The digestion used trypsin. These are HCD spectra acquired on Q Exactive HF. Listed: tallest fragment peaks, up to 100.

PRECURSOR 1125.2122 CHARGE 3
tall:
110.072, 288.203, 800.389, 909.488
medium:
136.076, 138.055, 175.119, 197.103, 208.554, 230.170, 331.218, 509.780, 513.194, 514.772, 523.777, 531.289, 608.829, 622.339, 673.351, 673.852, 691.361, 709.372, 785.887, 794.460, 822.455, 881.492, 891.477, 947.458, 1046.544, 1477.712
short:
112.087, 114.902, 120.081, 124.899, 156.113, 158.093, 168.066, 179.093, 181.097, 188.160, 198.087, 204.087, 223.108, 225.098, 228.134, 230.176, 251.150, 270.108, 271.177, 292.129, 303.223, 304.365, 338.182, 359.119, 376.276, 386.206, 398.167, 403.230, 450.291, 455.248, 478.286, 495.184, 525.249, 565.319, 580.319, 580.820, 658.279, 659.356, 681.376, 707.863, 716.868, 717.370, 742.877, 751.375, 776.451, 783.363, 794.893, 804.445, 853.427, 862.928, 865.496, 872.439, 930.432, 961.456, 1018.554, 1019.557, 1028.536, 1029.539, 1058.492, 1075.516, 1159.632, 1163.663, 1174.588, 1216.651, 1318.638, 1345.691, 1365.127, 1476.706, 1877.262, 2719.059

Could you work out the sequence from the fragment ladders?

The precursor's neutral mass is 3372.615 Da, given m/z 1125.2122 and charge 3+.

y series | from C-terminus | start H2O + H+ (19.018):
y1 175.119: +156.101 = R
y2 288.203: +113.084 = L/I
y3 403.230: +115.027 = D
y4 531.289: +128.059 = Q
y 800.389: +269.100 = residues left unassigned
y 947.458: +147.069 = F
y 1075.516: +128.058 = Q
y 1174.588: +99.072 = V
y 1318.638: +144.050 = a gap that fits G + S (order open)
y 1476.706: +158.068 = a gap that fits A + S, or G + T (order open)
Last y ion to MH+: 1896.92 = residues left unassigned

From a start of one proton (1.007), the b ions read from the N-terminal end:
b1 331.218: +330.211 = T with the terminal +229.16
b2 478.286: +147.068 = F
b3 565.319: +87.033 = S
b4 622.339: +57.020 = G
b5 709.372: +87.033 = S
b6 822.455: +113.083 = L/I
b7 909.488: +87.033 = S
b8 1046.544: +137.056 = H
b9 1159.632: +113.088 = L/I
b10 1216.651: +57.019 = G
b11 1345.691: +129.040 = E

b 1345.691 plus y 1476.706 differs from the neutral mass plus two protons by 552.23 = residues left unassigned

Result: [TMT6plex]-TFSGSLSHLGE[552.23 Da][158.068 Da][144.050 Da]VQF[269.100 Da]QDLR, incomplete where a mass is shown. L stands for leucine or isoleucine, which have the same mass.

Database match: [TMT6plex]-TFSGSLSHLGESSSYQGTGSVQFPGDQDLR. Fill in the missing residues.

Gap 552.23 -> SSSYQ (552.218)
Gap 158.068 -> GT (158.069)
Gap 144.050 -> GS (144.053)
Gap 269.100 -> PGD (269.101)
The whole peptide comes to 3372.606 Da, against 3372.615 measured.

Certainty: confident
Identified fragments:
  110.07 H immonium
  112.09 R-NH3 immonium
  120.08 F immonium
  136.08 Y immonium
  158.09 y1-NH3
  175.12 y1
  197.10 internal SH-CO
  225.10 internal SH
  228.13 internal VQ
  230.17 intact tag
  251.15 internal HL
  270.11 internal PGD
  271.18 y2-NH3
  288.20 y2
  292.13 internal YQ
  303.22 a1
  331.22 b1
  338.18 internal LSH
  359.12 internal DQD
  386.21 y3-NH3
  398.17 internal PGDQ
  403.23 y3
  450.29 a2
  478.29 b2
  513.19 internal PGDQD
  514.77 b8-H2O 2+
  523.78 b8 2+
  531.29 y4
  565.32 b3
  580.32 b9 2+
  580.82 b9 2+ isotope
  608.83 b10 2+
  622.34 b4
  673.35 b11 2+
  673.85 b11 2+ isotope
  681.38 a5
  691.36 b5-H2O
  707.86 b12-H2O 2+
  709.37 b5
  716.87 b12 2+
  717.37 b12 2+ isotope
  751.38 b13-H2O 2+
  783.36 y7-NH3
  794.46 a6
  794.89 b14-H2O 2+
  800.39 y7
  804.45 b6-H2O
  822.46 b6
  881.49 a7
  891.48 b7-H2O
  909.49 b7
  930.43 y8-NH3
  947.46 y8
  1018.55 a8
  1028.54 b8-H2O
  1046.54 b8
  1058.49 y9-NH3
  1075.52 y9
  1159.63 b9
  1174.59 y10
  1216.65 b10
  1318.64 y12
  1345.69 b11
  1476.71 y14